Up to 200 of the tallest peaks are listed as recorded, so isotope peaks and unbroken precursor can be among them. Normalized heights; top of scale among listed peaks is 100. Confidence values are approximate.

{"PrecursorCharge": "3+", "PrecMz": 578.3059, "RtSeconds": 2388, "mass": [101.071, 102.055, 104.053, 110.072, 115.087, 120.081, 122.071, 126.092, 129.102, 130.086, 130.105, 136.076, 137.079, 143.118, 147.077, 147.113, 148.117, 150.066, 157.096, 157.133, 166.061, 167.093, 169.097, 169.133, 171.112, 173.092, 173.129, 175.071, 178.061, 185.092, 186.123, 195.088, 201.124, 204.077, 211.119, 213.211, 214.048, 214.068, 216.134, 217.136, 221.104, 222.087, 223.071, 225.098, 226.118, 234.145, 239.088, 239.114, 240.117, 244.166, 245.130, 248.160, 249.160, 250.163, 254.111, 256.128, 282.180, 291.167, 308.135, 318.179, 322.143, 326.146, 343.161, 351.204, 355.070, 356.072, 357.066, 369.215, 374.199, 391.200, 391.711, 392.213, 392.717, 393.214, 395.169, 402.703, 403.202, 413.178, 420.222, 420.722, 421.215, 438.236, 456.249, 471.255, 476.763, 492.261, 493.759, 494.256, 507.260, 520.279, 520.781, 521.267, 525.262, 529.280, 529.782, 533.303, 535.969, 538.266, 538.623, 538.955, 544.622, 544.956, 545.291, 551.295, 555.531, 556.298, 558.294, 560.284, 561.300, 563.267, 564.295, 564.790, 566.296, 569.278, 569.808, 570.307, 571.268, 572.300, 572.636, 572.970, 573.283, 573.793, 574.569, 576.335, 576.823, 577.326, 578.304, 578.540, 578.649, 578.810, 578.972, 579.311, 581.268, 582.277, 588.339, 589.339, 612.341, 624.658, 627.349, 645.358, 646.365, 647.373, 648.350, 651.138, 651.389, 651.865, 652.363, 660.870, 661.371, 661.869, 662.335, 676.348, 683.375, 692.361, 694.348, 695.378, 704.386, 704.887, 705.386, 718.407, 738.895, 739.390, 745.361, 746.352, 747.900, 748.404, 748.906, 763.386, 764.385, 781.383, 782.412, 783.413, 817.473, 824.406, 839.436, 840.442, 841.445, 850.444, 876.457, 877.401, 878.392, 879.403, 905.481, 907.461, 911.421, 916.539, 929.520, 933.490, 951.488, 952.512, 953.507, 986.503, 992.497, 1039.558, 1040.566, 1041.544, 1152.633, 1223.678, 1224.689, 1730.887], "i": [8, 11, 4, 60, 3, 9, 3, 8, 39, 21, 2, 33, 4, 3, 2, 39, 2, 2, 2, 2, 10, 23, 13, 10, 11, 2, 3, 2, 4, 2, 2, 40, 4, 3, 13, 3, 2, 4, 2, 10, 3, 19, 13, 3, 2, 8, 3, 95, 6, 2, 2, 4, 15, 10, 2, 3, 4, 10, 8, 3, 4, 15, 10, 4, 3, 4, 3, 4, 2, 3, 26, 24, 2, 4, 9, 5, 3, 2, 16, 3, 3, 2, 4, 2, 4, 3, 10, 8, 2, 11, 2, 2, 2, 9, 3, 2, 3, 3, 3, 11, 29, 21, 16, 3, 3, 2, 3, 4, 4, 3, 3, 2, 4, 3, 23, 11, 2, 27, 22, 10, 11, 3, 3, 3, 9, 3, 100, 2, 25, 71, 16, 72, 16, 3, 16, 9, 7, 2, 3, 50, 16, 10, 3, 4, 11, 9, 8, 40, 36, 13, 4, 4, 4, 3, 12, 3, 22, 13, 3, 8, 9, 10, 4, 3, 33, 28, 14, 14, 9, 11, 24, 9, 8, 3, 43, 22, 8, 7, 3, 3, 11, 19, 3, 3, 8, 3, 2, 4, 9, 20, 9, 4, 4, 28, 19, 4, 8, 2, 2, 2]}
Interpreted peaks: y(1) +K = 147.11 | y(2) +S = 234.15 | y(3) +G = 291.17 | y(6) +PVT = 588.34 | y(7) +G = 645.36 | y(8) +H = 782.41 | y(8)(2+) = 391.71 | y(9) +G = 839.44 | y(9)(2+) = 420.22 | y(10) +L = 952.51 | y(10)(2+) = 476.76 | y(11) +S = 1039.56 | y(11)(2+) = 520.28 | y(12) +L = 1152.63 | y(13) +A = 1223.68 | y(13)(2+) = 612.34 | y(14)(2+) +P = 660.87 | y(15)(2+) +S = 704.39 | y(16)(2+) +S = 747.90 | y(17)(3+) +H = 544.62 | b(2) +TH = 239.11 | b(3) +S = 326.15 | b(4) +S = 413.18 | b(6) +PA = 581.27 | b(7) +L = 694.35 | b(8) +S = 781.38 | b(8)(2+) = 391.20 | b(10) +LG = 951.49 | b(12)(2+) +HG = 573.28 | y(1)-18 = 129.10 | y(1)-17 = 130.09 | y(2)-18 = 216.13 | y(4)-18 = 374.20 | y(7)-18 = 627.35 | y(14)-18(2+) = 651.87 | y(15)-18(2+) = 695.38 | y(16)-18(2+) = 738.90 | y(16)-17(2+) = 739.39 | b(2)-18 = 221.10 | b(3)-18 = 308.14 | b(4)-18 = 395.17 | b(7)-18 = 676.35 | b(9)-18 = 876.46 | a(2) = 211.12 | precursor-18(3+) = 572.30 | precursor(3+) = 578.30 | int. LG-28 = 143.12 | int. SS-28 = 147.08 | int. SP-28 = 157.10 | int. GH-28 = 167.09 | int. PA = 169.10 | int. LG = 171.11 | int. LS-28 = 173.13 | int. SS = 175.07 | int. SP = 185.09 | int. GH = 195.09 | int. LS = 201.12 | int. HS = 225.10 | int. SPA = 256.13 | int. PAL = 282.18 | int. SSPA = 343.16 | int. SPAL = 369.22 | H immonium = 110.07 | y(1)-18 M+1 = 130.11 | y(1) M+1 = 148.12 | b(2) M+1 = 240.12 | y(8)(2+) M+1 = 392.21 | y(8)(2+) M+2 = 392.72 | y(9)(2+) M+1 = 420.72 | y(11)(2+) M+1 = 520.78 | y(17)(3+) M+1 = 544.96 | y(17)(3+) M+2 = 545.29 | precursor-18(3+) M+1 = 572.64 | precursor-18(3+) M+2 = 572.97 | y(6) M+1 = 589.34 | y(7) M+1 = 646.37 | y(7) M+2 = 647.37 | y(14)-18(2+) M+1 = 652.36 | y(14)(2+) M+1 = 661.37 | y(14)(2+) M+2 = 661.87 | y(15)(2+) M+1 = 704.89 | y(15)(2+) M+2 = 705.39 | y(16)(2+) M+1 = 748.40 | y(16)(2+) M+2 = 748.91 | y(8) M+1 = 783.41 | y(9) M+1 = 840.44 | y(9) M+2 = 841.45 | y(10) M+1 = 953.51 | y(11) M+1 = 1040.57 | y(13) M+1 = 1224.69
Best candidate: THSSPALSLGHGPVTGSK
Chance of being right: 0.99
Modifications: none | Chemical formula: C74H121N23O25 | Precursor error: +3.2 ppm | Explained intensity: 65% | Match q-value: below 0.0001 | Source protein: PH and SEC7 domain-containing protein 2 (Psd2, Q6P1I6) | Protein positions: 743-760 | Protein's organism: Mus musculus | Order not fixed by the main ion series: P13-T15

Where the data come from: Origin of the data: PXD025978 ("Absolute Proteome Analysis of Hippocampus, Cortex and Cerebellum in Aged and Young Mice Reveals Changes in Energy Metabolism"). Origin (species): Mus musculus. Experimental condition: strain: C57BL/10J; extract: SDS lysate, MED FASP LysC and trypsin digest. The enzyme used for digestion was trypsin. The spectra come from Q Exactive HF, and fragmentation was by HCD.